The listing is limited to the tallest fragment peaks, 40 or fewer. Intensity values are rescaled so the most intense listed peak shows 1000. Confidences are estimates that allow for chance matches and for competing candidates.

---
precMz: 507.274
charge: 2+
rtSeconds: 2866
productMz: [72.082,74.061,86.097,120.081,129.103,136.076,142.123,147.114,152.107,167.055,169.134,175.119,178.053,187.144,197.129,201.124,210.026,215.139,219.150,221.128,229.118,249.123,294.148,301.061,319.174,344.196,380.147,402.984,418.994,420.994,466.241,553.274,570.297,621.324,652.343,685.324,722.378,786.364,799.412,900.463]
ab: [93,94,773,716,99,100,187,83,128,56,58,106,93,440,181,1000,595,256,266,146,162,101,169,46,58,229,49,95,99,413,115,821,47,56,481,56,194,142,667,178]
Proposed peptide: LTFVSFGSR
Estimated confidence: 99%
Alternatives: none in contention
Calculated mass: 1012.5342 Da | Matched intensity: 57% | Backbone bonds with an ion: 7 of 8 | Precursor neutral mass: 1012.533 Da
Explained peaks: 72.08 imm. V; 74.06 imm. T; 86.10 imm. L/I; 120.08 imm. F; 175.12 y1; 187.14 a2; 197.13 b2-H2O; 215.14 b2; 221.13 internal-TF-CO; 249.12 internal-TF; 319.17 y3; 344.20 b3-H2O; 466.24 y4; 553.27 y5; 652.34 y6; 799.41 y7; 900.46 y8

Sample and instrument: Experimental condition: organism: biofilm bacterial community (Sphingomonas, Caulobacter, Acidovorax); material: biofilm scraped from pool wall; setting: storage pool for radioactive materials in a nuclear facility. Proteins were digested with trypsin. Data were collected on Q Exactive HF.